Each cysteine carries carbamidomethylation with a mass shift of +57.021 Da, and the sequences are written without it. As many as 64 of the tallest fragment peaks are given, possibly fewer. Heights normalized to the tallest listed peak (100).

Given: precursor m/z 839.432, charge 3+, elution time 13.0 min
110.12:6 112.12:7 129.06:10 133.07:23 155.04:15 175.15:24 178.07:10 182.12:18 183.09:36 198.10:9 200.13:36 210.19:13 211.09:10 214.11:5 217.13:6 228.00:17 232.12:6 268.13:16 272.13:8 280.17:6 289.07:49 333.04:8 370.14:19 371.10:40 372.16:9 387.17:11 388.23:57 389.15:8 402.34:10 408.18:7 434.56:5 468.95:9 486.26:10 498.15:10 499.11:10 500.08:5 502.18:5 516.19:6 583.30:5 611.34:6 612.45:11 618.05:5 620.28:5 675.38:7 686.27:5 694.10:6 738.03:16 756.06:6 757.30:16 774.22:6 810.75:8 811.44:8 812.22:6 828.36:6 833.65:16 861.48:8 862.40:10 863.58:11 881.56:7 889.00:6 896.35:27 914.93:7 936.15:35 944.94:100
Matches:
1) QVCQLPGLFSYAQHIASIDGRR 90%
Chemical formula: C110H174N34O32S
Monoisotopic mass: 2515.2754 Da
Explained intensity: 47%
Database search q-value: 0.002
Ion assignments: 175.15: y1, 774.22: y7, 612.45: y11^2, 694.10: y12^2, 810.75: y14^2, 944.94: y17^2, 228.00: b2, 516.19: b4, 686.27: y6-NH3, 757.30: y7-NH3, 210.19: b2-H2O, 498.15: b4-H2O, 611.34: b5-H2O, 200.13: a2, 370.14: b3-H2O or y3-H2O, 371.10: b3-NH3 or y3-NH3, 388.23: y3 or b3, 896.35: b8 or y16^2, 833.65: precursor-H2O^3, 110.12: imm H

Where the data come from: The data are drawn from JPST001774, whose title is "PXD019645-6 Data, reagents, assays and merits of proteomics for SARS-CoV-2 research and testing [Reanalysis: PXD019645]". Proteins were proteolysed with trypsin. Recorded on Orbitrap Fusion Lumos. Fragments were measured at unit resolution, so match them within 0.5 m/z.